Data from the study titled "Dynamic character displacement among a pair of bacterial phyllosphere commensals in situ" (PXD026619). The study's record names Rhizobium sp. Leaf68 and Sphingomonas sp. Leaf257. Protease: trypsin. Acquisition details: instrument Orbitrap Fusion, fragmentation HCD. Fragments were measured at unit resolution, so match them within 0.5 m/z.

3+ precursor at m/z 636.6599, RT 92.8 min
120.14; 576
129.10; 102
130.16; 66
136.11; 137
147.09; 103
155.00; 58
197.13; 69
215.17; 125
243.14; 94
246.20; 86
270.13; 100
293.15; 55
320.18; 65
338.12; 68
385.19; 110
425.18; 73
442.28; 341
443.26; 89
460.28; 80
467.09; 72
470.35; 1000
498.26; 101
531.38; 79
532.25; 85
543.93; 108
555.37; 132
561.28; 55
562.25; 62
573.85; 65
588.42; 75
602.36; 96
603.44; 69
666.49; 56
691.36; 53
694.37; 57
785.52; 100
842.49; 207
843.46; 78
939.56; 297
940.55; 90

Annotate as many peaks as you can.
ion	m/z
y1	147.09
y2	246.20
y4	442.28
y5	555.37
y7	785.52
y8	842.49
y9	939.56
y9++	470.35
y10++	543.93
b2	243.14
b10++	562.25
y1-H2O	129.10
b3-H2O	338.12
a2	215.17
imm(F)	120.14
imm(Y)	136.11
y8 isotope	843.46
y9 isotope	940.55

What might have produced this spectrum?
ELLSSYEFPGDDIPVVK
How sure: near certain

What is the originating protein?
Elongation factor Tu (tuf, A0A147J9N6, Sphingomonas sanguinis), residues 157 to 173.

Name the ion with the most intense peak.
The ion y9++ gives the peak at m/z 470.35; it corresponds to the last 9 residues (PGDDIPVVK), charge 2+.

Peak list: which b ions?
b2 and b10.

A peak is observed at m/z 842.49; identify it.
m/z 842.49 is y8: the last 8 residues (GDDIPVVK), charge 1+.